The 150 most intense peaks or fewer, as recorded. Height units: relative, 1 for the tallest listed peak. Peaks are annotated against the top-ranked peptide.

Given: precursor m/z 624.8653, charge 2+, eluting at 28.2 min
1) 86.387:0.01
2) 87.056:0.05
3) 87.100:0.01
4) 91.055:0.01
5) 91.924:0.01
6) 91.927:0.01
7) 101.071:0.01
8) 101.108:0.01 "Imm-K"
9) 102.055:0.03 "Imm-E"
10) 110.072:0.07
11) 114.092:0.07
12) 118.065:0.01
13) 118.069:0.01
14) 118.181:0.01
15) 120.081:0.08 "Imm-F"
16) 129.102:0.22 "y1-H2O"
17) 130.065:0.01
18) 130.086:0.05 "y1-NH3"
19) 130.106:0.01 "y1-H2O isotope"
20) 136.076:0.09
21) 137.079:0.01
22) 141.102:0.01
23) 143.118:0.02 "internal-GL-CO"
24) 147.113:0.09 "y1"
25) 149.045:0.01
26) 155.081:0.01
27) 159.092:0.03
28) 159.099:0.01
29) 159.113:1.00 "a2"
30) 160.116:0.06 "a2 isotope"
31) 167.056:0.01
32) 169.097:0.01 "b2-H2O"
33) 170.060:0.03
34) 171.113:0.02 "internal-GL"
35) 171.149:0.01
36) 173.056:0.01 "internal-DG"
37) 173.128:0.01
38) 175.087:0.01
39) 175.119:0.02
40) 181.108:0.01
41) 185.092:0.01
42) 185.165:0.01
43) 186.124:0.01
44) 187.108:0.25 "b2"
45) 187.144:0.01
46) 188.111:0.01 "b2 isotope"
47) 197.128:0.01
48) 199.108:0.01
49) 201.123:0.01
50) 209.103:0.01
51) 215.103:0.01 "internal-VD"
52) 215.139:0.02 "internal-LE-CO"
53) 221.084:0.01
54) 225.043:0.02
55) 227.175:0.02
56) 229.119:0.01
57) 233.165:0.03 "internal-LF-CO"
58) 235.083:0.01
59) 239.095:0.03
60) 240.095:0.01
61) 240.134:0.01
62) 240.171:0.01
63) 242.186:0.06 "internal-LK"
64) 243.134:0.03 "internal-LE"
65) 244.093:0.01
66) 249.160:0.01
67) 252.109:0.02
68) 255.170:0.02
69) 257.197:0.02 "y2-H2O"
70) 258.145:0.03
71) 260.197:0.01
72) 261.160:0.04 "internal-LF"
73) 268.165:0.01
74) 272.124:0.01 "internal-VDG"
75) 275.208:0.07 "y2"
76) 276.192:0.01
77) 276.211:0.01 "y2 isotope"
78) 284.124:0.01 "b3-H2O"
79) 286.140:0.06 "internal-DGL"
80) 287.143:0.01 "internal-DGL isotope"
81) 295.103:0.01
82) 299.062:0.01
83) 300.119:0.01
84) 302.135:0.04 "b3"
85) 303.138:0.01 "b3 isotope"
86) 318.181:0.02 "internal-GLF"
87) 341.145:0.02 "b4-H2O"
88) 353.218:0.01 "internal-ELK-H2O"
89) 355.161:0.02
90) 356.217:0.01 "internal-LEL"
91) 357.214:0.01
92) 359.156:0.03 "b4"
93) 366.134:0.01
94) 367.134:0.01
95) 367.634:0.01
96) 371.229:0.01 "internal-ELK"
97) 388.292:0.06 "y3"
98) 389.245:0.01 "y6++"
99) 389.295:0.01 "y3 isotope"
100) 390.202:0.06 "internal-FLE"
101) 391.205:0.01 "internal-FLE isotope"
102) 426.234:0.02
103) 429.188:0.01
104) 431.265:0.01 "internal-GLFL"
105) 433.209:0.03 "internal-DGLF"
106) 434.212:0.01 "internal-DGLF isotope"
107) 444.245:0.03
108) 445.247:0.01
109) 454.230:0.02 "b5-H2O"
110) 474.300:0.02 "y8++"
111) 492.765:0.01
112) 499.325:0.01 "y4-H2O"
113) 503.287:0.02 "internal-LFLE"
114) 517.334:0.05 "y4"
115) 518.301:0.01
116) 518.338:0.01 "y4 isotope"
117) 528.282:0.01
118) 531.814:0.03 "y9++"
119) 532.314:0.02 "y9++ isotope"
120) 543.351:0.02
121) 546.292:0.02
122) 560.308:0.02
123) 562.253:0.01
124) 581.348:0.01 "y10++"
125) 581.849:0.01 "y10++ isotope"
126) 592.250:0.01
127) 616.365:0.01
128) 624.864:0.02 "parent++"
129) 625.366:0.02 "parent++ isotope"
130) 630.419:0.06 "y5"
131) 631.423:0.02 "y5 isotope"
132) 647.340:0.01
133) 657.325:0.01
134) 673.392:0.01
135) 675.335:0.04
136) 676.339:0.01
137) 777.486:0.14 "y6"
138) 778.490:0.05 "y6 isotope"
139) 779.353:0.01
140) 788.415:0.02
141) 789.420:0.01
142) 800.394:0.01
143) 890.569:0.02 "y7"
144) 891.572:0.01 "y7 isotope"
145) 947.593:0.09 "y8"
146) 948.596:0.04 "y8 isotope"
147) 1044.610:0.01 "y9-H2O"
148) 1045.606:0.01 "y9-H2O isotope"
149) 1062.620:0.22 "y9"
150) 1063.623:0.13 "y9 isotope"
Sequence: SVDGLFLELKK, firm, 99%
Calculated mass: 1247.7125 Da | Precursor error: +2.8 ppm | Matched intensity: 75% | Species: Acetivibrio thermocellus | Residues the ladder does not order: none

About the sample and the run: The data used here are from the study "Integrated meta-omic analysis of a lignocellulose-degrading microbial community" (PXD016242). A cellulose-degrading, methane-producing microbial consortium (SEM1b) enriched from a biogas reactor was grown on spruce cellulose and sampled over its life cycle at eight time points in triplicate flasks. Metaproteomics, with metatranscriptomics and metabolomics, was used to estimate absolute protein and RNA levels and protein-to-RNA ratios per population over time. The peptides come from proteins digested with trypsin. Instrument: Q Exactive, HCD.